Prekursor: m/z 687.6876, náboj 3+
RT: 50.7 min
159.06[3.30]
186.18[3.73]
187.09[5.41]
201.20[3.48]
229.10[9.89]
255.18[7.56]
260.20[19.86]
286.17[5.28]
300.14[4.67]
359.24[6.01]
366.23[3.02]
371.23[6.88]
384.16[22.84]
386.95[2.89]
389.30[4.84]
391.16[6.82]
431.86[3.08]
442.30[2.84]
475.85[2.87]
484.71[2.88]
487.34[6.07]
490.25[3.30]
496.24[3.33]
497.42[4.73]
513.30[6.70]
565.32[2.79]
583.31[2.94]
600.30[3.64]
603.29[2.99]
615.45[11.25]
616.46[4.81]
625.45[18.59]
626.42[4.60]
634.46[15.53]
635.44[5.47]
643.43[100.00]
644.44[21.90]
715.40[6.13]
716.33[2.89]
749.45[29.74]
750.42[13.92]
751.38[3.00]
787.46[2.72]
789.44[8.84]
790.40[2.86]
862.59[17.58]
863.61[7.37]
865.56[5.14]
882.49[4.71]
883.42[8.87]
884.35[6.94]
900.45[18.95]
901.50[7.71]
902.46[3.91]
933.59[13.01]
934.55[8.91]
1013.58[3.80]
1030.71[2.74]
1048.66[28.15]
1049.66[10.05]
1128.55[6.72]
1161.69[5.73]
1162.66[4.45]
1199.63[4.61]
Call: IGDLNSDGQIDALDFQVLK [99%]
Mods: none | Theoretical neutral mass: 2060.0426 Da | Precursor error: -0.8 ppm | Intensity explained: 47% | Bonds covered: 13 of 18 | Observed mass: 2060.041 Da
Identified fragments: 260.20 y2 | 359.24 y3 | 487.34 y4 | 634.46 y5 | 749.45 y6 | 862.59 y7 | 431.86 y7++ | 933.59 y8 | 1048.66 y9 | 1161.69 y10 | 286.17 b3 | 513.30 b5 | 600.30 b6 | 715.40 b7 | 900.45 b9 | 1013.58 b10 | 1128.55 b11 | 1199.63 b12 | 496.24 b5-NH3 | 583.31 b6-NH3 | 883.42 b9-NH3 | 371.23 a4 | 635.44 y5 isotope | 716.33 b7 isotope | 750.42 y6 isotope | 863.61 y7 isotope | 934.55 y8 isotope | 1049.66 y9 isotope | 1162.66 y10 isotope

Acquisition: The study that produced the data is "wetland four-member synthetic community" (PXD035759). The sample: organism: Ruminiclostridium cellulolyticum + Desulfovibrio vulgaris + Methanospirillum hungatei + Methanosaeta concilii; strain: H10 + Hildenborough + JF-1 + GP6; material: cells (quad-culture cell pellet); medium: modified VM medium with 10 g/L cellulose. Proteins were cut into peptides with trypsin. MS instrument: LTQ Orbitrap Elite | fragmentation: HCD. Fragment tolerance: 0.5 m/z.